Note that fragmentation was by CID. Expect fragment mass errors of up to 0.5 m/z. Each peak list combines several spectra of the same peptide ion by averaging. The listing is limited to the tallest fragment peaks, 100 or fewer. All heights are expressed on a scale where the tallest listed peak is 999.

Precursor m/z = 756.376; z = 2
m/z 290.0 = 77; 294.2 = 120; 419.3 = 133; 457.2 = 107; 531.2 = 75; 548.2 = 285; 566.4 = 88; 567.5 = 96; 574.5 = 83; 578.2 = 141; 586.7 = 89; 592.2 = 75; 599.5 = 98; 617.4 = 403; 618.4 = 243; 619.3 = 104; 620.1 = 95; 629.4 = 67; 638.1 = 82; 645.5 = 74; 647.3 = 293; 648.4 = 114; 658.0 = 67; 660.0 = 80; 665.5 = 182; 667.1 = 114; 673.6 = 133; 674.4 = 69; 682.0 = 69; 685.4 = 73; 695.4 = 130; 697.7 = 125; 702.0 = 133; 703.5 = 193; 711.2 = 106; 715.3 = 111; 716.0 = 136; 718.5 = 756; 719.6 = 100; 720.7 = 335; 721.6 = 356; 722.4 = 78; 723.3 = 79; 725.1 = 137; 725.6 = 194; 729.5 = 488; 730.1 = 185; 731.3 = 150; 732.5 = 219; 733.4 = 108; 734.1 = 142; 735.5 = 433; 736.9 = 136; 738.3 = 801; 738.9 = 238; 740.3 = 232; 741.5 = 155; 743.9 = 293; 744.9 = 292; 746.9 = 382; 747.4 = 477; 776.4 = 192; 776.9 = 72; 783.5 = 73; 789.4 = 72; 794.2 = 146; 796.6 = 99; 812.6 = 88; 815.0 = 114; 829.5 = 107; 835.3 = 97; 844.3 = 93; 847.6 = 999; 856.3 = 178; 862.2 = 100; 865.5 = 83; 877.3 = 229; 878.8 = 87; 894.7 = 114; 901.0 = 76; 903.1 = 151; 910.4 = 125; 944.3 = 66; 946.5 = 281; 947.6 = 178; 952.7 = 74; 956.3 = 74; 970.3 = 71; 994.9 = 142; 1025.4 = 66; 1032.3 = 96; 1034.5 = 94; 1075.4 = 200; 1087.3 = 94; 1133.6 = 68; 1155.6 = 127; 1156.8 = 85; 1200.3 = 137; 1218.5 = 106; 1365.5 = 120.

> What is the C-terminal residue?
Lysine, i.e. K.

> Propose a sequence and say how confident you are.
EFC(+57.02)EVETPLLFK (prob. 99%)

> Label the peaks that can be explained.
y2 294.2
b4-H2O 548.2
y5 617.4
b5-H2O 647.3
b5-H2O M+1 648.4
y6 718.5
y6 M+1 719.6
precursor-H2O++ 747.4
b6 794.2
y7-H2O 829.5
y7 847.6
b7-H2O 877.3
y8 946.5
y8 M+1 947.6
b10 1218.5
b11 1365.5

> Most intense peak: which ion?
m/z 847.6: y7, the last 7 residues (ETPLLFK), charge 1+.